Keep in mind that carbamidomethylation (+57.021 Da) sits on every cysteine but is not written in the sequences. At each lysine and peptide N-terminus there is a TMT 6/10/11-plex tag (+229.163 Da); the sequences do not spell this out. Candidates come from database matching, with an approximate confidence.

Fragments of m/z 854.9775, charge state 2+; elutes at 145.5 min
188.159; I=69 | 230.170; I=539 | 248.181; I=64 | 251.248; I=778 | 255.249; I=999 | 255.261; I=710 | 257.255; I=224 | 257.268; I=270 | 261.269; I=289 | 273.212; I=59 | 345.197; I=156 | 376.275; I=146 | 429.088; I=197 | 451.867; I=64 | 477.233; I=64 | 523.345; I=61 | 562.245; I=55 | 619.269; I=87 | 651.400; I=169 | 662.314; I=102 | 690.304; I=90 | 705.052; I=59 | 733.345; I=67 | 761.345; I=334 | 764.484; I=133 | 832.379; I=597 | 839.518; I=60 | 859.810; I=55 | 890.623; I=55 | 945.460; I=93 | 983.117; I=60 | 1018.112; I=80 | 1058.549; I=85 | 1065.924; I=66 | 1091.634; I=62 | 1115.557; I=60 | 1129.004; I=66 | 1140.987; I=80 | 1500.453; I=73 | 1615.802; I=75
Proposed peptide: DCGGAAAILGAFK [99%]
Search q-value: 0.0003; Source protein: Aminopeptidase like 1 (A0A3Q2DV42); Protein's organism: Cyprinodon variegatus; Neutral mass: 1707.940 Da; Stretches of unproven order: C2-G3
Annotated peaks: 376.275: y(1), 523.345: y(2), 651.400: y(4), 764.484: y(5), 345.197: b(1), 562.245: b(3), 619.269: b(4), 690.304: b(5), 761.345: b(6), 832.379: b(7), 945.460: b(8), 1058.549: b(9), 1115.557: b(10), 477.233: a(2), 662.314: a(5), 733.345: a(6), 230.170: tag ion

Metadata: Sample: Cyprinodon variegatus. The sample: run type: fraction series; material: liver; sex: male; TMT mix: 5 ethinyl estradiol 100 ng/L pools and 5 solvent control (DMSO) pools; time: 7 days exposure. Enzyme used for proteolysis: trypsin. The instrument in this experiment was LTQ Orbitrap Elite.